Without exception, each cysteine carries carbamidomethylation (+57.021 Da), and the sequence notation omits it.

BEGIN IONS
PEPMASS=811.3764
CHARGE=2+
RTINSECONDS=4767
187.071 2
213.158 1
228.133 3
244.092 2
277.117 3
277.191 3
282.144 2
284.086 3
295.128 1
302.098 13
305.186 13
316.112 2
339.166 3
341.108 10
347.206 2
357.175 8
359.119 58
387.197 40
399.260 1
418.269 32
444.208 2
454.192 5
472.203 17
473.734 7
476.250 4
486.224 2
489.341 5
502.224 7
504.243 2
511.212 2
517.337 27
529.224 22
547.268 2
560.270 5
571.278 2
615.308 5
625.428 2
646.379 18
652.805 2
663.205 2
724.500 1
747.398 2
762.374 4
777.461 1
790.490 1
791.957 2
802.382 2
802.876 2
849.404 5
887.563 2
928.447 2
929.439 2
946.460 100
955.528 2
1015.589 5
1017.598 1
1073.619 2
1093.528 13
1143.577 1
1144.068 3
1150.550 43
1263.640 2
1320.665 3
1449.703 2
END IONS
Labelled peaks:
- 387.20: y3 +PDR
- 502.22: y4 +D
- 615.31: y5 +L
- 762.37: y6 +F
- 849.40: y7 +S
- 946.46: y8 +P
- 473.73: y8^2
- 1093.53: y9 +F
- 547.27: y9^2
- 1150.55: y10 +G
- 1263.64: y11 +L
- 1320.67: y12 +G
- 1449.70: y13 +E
- 302.10: b2 +(+43.01)-EE
- 359.12: b3 +G
- 472.20: b4 +L
- 529.22: b5 +G
- 928.45: y8-H2O
- 929.44: y8-NH3
- 284.09: b2-H2O
- 341.11: b3-H2O
- 454.19: b4-H2O
- 511.21: b5-H2O
- 444.21: a4
- 187.07: int. EG
- 228.13: int. GLG
- 357.18: int. EGLG
- 560.27: int. PSFLD
Candidate: (+43.01)-EEGLGFPSFLDPDR - 99%
Mods: carbamylation on the N-terminus
Molecular formula: C72H104N18O25
Mass error: -2.3 ppm
Explained intensity: 71%
Backbone bonds with an ion: 11 of 13
Source protein: Protein FAM83H (FAM83H, Q6ZRV2)
Organism: Homo sapiens
Measured neutral mass: 1620.738 Da
Stretches of unproven order: P12-R14

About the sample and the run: This one is from Homo sapiens. BT-474 cell lysates digested; full proteome fractionated by hydrophilic strong anion exchange (24 fractions) and phosphopeptides enriched and fractionated (4 fractions); LC-MS/MS on a Q Exactive. Experimental condition: strain: BT-474; material: cultured breast cancer cells; extract: full proteome, hydrophilic strong anion exchange fractionation; fraction: 21. Protein digestion was performed with trypsin. The peptide ions were fragmented by HCD.